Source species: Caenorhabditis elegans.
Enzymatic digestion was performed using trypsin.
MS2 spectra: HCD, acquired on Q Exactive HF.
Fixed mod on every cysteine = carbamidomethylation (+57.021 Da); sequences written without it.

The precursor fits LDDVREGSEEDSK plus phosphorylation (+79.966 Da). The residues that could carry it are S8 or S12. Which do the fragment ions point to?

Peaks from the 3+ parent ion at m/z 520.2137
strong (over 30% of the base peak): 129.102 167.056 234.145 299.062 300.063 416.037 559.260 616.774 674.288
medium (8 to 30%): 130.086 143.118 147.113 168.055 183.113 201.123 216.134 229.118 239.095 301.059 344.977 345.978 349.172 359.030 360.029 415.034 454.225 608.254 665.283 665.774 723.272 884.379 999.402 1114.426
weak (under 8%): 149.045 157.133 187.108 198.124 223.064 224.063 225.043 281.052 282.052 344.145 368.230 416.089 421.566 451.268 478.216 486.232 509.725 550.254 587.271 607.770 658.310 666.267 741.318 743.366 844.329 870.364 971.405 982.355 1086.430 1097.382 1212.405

Localization to S8 is in line with y2 at 234.145, y3 at 349.172 and y4 at 478.216; localization to S12 is not. The modification lies on S8, hence LDDVREGS(ph)EEDSK.

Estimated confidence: high
Assigned peaks: 129.10 y1-H2O, 130.09 y1-NH3, 147.11 y1, 201.12 a2, 216.13 y2-H2O, 229.12 b2, 234.15 y2, 344.15 b3, 349.17 y3, 478.22 y4, 486.23 internal DDVR, 509.73 y9-H3PO4^2, 559.26 y10-H3PO4^2, 608.25 y10^2, 616.77 y11-H3PO4^2, 674.29 y12-H3PO4^2, 723.27 y12^2